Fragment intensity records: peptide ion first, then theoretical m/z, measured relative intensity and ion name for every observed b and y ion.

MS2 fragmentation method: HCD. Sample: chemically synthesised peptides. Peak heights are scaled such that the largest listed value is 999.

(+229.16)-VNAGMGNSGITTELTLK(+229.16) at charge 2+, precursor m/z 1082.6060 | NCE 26
329.239 450 b1
376.276 999 y1
443.282 340 b2
489.360 320 y2
514.319 270 b3
571.340 290 b4
590.407 579 y3
702.381 330 b5
703.492 350 y4
759.402 110 b6
832.534 150 y5
873.445 190 b7
933.582 140 y6
960.477 160 b8
1017.498 200 b9
1034.630 410 y7
1130.583 370 b10
1147.714 60 y8
1204.735 150 y9
1231.630 150 b11
1291.767 190 y10
1332.678 90 b12
1405.810 60 y11
1461.720 240 b13
1462.831 310 y12
1574.805 340 b14
1593.872 60 y13
1650.893 200 y14
1675.852 110 b15
1721.931 110 y15
1788.936 120 b16
1835.973 180 y16

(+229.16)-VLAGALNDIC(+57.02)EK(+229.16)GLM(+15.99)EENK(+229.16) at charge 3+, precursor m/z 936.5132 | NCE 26
329.239 999 b1
442.323 500 b2
490.319 250 y2
513.360 500 b3
711.905 500 y8^2+
871.997 500 b12^2+
912.984 999 y11^2+
957.050 250 b14^2+
983.572 500 b8
1148.090 250 y16^2+
1240.151 250 y18^2+

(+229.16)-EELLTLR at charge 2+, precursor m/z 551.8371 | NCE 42
175.119 999 y1
288.203 100 y2
359.213 220 b1
389.251 80 y3
488.255 669 b2
502.335 60 y4
601.339 819 b3
615.419 190 y5
714.424 490 b4
744.461 190 y6
815.471 240 b5

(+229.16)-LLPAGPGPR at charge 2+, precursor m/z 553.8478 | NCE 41
175.119 100 y1
272.172 70 y2
326.182 60 y7^2+
329.193 20 y3
343.254 999 b1
426.246 110 y4
456.338 849 b2
483.267 120 y5
553.391 30 b3
624.428 220 b4
651.357 869 y7
681.450 500 b5
764.441 390 y8
835.524 120 b7

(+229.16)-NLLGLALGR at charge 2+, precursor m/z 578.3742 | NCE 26
175.119 539 y1
232.140 70 y2
344.213 390 b1
457.297 330 b2
570.381 999 b3
586.367 529 y6
627.403 100 b4
699.451 490 y7
740.487 450 b5
811.524 749 b6
812.535 430 y8
924.608 420 b7
981.629 410 b8

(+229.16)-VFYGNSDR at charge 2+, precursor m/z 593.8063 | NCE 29
175.119 999 y1
329.239 450 b1
476.307 200 b2
548.242 60 y5
639.370 180 b3
696.392 130 b4
711.306 110 y6
810.435 130 b5
858.374 529 y7
897.467 80 b6
1012.494 709 b7

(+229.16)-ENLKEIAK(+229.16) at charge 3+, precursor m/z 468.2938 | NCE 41
359.213 300 b1
376.276 679 y1
422.242 270 b5^2+
447.313 949 y2
473.256 999 b2
478.784 20 b6^2+
560.397 380 y3
586.340 400 b3
689.440 270 y4
714.435 100 b4
817.534 20 y5
843.477 40 b5

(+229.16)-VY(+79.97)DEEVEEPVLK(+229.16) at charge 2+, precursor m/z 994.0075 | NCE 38
329.239 400 b1
376.276 919 y1
489.360 599 y2
572.268 140 b2
588.428 60 y3
685.481 999 y4
687.295 579 b3
708.377 20 y10^2+
814.524 190 y5
816.338 210 b4
943.566 200 y6
945.380 410 b5
1042.635 110 y7
1044.449 280 b6
1171.677 50 y8
1173.491 280 b7
1300.720 80 y9
1302.534 370 b8
1399.587 30 b9
1415.747 30 y10
1498.655 60 b10
1611.739 30 b11
1658.776 20 y11

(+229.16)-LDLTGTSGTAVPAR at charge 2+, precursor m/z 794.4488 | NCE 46
175.119 629 y1
246.156 40 y2
343.209 370 y3
343.254 240 b1
442.277 60 y4
458.281 999 b2
513.314 70 y5
571.365 220 b3
614.362 20 y6
671.383 40 y7
672.413 180 b4
729.434 170 b5
758.416 40 y8
830.482 90 b6
859.463 10 y9
916.485 50 y10
917.514 60 b7
974.536 80 b8
1017.532 40 y11
1075.583 60 b9
1130.616 100 y12
1146.620 20 b10
1245.643 20 y13